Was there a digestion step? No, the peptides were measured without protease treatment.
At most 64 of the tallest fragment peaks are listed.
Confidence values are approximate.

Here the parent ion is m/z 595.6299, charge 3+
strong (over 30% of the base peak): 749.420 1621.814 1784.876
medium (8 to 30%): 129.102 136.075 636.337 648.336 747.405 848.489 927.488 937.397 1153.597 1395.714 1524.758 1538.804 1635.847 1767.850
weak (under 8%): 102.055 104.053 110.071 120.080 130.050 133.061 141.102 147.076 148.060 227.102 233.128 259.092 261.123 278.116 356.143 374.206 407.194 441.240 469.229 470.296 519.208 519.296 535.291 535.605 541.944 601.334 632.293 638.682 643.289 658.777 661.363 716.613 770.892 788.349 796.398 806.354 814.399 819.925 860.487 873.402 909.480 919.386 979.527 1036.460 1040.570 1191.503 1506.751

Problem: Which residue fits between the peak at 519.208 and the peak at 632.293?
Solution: Observed 113.085, residue mass 113.084, matched to leucine or isoleucine (L/I).

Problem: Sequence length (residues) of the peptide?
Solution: Its length is 15 residues.

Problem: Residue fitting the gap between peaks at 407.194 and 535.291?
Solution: For a gap of 128.097, the match is lysine (K), with residue mass 128.095.

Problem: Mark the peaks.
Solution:
y1+ +E: 148.060
y3+ +MK: 407.194
y4+ +K: 535.291
y5+ +T: 636.337
y6+ +L: 749.420
y7+ +V: 848.489
y8+ +M: 979.527
y10+ +SS: 1153.597
y12+ +EI: 1395.714
y13+ +E: 1524.758
y14+ +P: 1621.814
b2+ +YP: 261.123
b4+ +EE: 519.208
b5+ +I: 632.293
b7+ +SS: 806.354
b8+ +M: 937.397
b9+ +V: 1036.460
y1-H2O+: 130.050
y13-H2O+: 1506.751
b7-H2O+: 788.349
b8-H2O+: 919.386
a2+: 233.128
precursor+: 1784.876
PE internal: 227.102
EE internal: 259.092
PEE internal: 356.143
PEEI internal: 469.229
PEEISS internal: 643.289
immonium E: 102.055
immonium M: 104.053
immonium Y: 136.075

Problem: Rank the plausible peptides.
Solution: YPEEISSMVLTKMKE (confidence 99%)
Likely also present: AKNAGVEGSLIVEKIMQ (3+, m/z 596.33): y1+ 147.076, y2+ 278.116, y4+ 519.296, y5+ 648.336, y6+ 747.405, b9+ 814.399, y7+ 860.487, b10+ 927.488, b11+ 1040.570